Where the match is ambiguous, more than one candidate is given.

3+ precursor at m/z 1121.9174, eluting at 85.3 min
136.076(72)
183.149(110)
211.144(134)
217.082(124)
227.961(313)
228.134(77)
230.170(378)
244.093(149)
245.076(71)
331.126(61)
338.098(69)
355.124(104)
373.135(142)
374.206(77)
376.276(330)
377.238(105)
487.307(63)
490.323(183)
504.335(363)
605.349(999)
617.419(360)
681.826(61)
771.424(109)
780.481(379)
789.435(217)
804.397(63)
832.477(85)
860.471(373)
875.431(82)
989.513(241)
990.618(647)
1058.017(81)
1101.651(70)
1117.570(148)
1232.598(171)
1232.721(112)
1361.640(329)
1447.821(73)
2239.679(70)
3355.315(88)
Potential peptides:
- [TMT6plex]-FIDPSAEQDEISENIDVNQPLYLQK[TMT6plex] (confidence 0.99)
Modified residues: a TMT 6/10/11-plex tag on the N-terminus and a TMT 6/10/11-plex tag on K25
Elemental formula: C144[13C]8H237N33[15N]2O50
Precursor mass error: +0.5 ppm
Organism: Drosophila melanogaster
Peak annotations:
136.076 → immonium Y
183.149 → int. PL-CO
211.144 → int. PL
217.082 → int. SE
228.134 → int. NI
230.170 → intact tag
244.093 → int. QD
245.076 → int. DE
331.126 → int. SEN
355.124 → int. EQD-H2O
373.135 → int. EQD
374.206 → int. PLY
376.276 → y(1)
377.238 → b(1)
487.307 → y(2)-NH3
490.323 → b(2)
504.335 → y(2)
605.349 → b(3)
617.419 → y(3)
771.424 → b(5)-H2O
780.481 → y(4)
789.435 → b(5)
832.477 → a(6)
860.471 → b(6)
989.513 → b(7)
990.618 → y(6)
1101.651 → y(7)-NH3
1117.570 → b(8)
1232.598 → b(9)
1232.721 → y(8)
1361.640 → b(10)

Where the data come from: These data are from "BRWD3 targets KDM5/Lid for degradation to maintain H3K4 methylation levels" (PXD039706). Sample origin: Drosophila melanogaster. The peptides come from proteins digested with trypsin. Mass spectrometer Orbitrap Fusion, fragmentation HCD.